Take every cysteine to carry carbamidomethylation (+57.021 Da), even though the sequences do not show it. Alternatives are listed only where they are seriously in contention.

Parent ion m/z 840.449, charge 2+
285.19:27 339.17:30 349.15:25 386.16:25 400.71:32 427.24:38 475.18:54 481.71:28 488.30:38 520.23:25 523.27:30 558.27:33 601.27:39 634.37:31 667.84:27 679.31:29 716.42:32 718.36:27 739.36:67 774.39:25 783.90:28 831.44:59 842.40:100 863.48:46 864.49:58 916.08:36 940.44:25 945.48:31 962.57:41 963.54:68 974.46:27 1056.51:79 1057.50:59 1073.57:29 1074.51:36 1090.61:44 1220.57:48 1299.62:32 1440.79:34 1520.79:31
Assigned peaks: 716.42 [y6]; 863.48 [y7 +F]; 962.57 [y8 +V]; 1090.61 [y9 +Q]; 718.36 [b6]; 1073.57 [y9-NH3]; 339.17 [b3-NH3]; 831.44 [precursor-H2O++]
Leading candidate: QINSFQVFVEEVLK (prob. 0.90)
Calculated monoisotopic mass: 1678.8930 Da; Bond coverage: 4 of 13; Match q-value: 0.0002; Source protein: BTB/POZ domain-containing protein KCTD21 (Kctd21, Q3URF8); Location: 216-229; Organism: Mus musculus; Residues the ladder does not order: Q1-F5, V9-K14

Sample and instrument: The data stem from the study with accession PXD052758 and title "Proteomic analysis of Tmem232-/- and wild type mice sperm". Sample origin: Mus musculus. Sample conditions: material: sperm from caudal epididymis; time: 8 weeks old; multiplexed genotypes: Tmem232 knockout and wild type. The enzyme used for digestion was trypsin. The data come from timsTOF Pro. These are deconvoluted peaks, so an ion of higher charge, the precursor included, can appear at its 1+ m/z.